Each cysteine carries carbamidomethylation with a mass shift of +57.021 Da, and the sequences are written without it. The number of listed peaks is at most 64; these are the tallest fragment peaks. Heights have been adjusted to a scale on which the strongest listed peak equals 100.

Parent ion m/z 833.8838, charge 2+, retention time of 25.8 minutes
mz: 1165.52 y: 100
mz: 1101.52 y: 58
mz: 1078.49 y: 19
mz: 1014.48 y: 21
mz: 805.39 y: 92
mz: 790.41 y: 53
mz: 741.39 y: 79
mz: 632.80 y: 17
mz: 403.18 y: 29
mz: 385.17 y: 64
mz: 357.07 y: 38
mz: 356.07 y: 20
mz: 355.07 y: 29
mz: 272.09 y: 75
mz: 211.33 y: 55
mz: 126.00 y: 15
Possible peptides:
1) DSSLVSASDPEEM(ox)KR, probability 90%
Theoretical neutral mass: 1665.7516 Da; Precursor error: +0.9 ppm; Backbone bonds with an ion: 4 of 14; Organism: Brucella abortus; Stretches of unproven order: D1-L4, A7-D9, P10-R15
Ion assignments:
  805.39 y6
  1078.49 y9
  1165.52 y10
  632.80 y11++
  403.18 b4
  1014.48 y9-CH4SO
  1101.52 y10-CH4SO
  272.09 b3-H2O
  385.17 b4-H2O

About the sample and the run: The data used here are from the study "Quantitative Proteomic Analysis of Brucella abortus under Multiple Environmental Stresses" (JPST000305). Source organism: Brucella abortus. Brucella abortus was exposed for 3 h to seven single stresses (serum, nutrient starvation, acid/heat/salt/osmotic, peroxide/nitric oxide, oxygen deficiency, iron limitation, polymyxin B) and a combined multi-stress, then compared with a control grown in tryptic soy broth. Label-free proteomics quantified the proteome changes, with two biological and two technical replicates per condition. Enzymatic digestion was performed using trypsin. Which instrument? Q Exactive.